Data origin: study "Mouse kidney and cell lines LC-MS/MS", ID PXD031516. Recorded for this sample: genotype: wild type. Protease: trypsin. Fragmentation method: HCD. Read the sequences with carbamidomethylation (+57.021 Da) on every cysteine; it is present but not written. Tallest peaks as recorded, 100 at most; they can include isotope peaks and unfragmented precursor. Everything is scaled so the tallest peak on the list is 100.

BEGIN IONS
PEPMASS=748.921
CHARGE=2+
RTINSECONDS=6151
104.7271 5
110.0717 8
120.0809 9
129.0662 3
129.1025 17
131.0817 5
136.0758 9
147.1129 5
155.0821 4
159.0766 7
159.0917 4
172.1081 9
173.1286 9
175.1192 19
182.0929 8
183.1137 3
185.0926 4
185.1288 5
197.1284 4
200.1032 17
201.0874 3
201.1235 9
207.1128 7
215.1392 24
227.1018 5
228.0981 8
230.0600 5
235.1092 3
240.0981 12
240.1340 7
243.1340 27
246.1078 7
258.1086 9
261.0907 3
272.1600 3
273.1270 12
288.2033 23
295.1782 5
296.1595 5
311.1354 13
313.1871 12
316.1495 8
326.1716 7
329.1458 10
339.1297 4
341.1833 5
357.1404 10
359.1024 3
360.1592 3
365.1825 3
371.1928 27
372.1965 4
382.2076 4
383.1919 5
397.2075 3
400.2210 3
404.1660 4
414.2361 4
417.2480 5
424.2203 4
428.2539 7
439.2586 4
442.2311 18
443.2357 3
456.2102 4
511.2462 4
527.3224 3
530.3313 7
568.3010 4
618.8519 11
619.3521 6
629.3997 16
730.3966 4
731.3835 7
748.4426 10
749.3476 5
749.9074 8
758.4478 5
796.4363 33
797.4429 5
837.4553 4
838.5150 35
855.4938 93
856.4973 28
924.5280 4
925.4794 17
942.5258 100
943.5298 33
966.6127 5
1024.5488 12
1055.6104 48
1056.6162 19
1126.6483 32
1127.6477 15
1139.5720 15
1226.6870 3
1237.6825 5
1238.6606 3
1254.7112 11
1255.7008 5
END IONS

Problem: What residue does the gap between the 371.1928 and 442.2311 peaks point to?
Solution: Gap 71.0383: alanine (A), residue mass 71.0371.

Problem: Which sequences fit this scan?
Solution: LEQALSPEVLELR, probability 99%

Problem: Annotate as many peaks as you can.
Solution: 175.1192 = y_1, 288.2033 = y_2, 417.2480 = y_3, 530.3313 = y_4, 629.3997 = y_5, 758.4478 = y_6, 855.4938 = y_7, 428.2539 = y_7 2+, 942.5258 = y_8, 1055.6104 = y_9, 1126.6483 = y_10, 1254.7112 = y_11, 243.1340 = b_2, 371.1928 = b_3, 442.2311 = b_4, 400.2210 = y_3-NH3, 1237.6825 = y_11-NH3, 618.8519 = y_11-H2O 2+, 424.2203 = b_4-H2O, 215.1392 = a_2, 414.2361 = a_4, 172.1081 = int(QA-CO), 173.1286 = int(LS-CO), 183.1137 = int(LS-H2O), 185.0926 = int(SP), 185.1288 = int(AL), 200.1032 = int(QA), 201.1235 = int(LS), 227.1018 = int(PE), 240.0981 = int(EQ-H2O), 258.1086 = int(EQ), 272.1600 = int(ALS), 311.1354 = int(EQA-H2O), 313.1871 = int(QAL), 326.1716 = int(PEV), 329.1458 = int(EQA), 439.2586 = int(PEVL), 568.3010 = int(PEVLE), 372.1965 = b_3 13C, 443.2357 = b_4 13C, 619.3521 = y_11-H2O 2+ 13C, 856.4973 = y_7 13C, 943.5298 = y_8 13C, 1056.6162 = y_9 13C, 1127.6477 = y_10 13C

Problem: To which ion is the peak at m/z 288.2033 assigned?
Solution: The peak at m/z 288.2033 belongs to y_2, i.e. the last 2 residues (LR), charge 1+.

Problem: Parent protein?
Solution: BolA-like protein 1 (Bola1, Q9D8S9), residues 40 to 52.